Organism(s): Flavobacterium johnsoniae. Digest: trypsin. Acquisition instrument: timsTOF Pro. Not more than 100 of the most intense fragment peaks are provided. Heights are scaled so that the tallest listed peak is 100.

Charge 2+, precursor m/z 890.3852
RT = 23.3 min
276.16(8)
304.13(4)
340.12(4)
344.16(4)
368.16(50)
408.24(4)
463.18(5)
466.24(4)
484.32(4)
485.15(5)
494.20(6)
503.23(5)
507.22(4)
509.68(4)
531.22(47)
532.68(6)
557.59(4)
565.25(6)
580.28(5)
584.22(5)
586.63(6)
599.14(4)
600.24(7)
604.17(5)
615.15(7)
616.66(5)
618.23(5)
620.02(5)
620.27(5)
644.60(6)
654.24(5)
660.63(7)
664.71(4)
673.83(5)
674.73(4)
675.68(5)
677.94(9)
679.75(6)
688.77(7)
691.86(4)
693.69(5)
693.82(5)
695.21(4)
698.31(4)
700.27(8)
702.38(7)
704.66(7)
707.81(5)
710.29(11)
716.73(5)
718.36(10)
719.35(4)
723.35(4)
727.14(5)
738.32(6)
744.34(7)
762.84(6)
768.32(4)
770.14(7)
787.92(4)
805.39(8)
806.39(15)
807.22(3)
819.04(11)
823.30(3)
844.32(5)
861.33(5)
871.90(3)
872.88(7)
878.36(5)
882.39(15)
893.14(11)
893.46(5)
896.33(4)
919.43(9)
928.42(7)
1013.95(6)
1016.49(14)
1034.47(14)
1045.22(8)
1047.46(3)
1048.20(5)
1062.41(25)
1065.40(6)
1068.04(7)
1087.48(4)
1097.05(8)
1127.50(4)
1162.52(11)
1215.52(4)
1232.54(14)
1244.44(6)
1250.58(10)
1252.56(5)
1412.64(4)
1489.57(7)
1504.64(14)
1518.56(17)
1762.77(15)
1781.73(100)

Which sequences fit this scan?
(pyro)-QQQYSQDNSWQQTR
Estimated probability: 0.99

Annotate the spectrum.
276.16 [y2], 718.36 [y5], 805.39 [y6], 919.43 [y7], 1034.47 [y8], 1162.52 [y9], 368.16 [b3], 531.22 [b4], 861.33 [b7], 1062.41 [b9], 600.24 [b5-H2O]

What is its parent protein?
DUF4834 domain-containing protein (SAMN05444388_105169, A0A1M7BNP5), residues 51 to 64.

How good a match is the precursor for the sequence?
The m/z calculates to 890.3877, so the error is -2.8 ppm.

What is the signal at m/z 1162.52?
m/z 1162.52 = y9; the last 9 residues (QDNSWQQTR), charge 1+.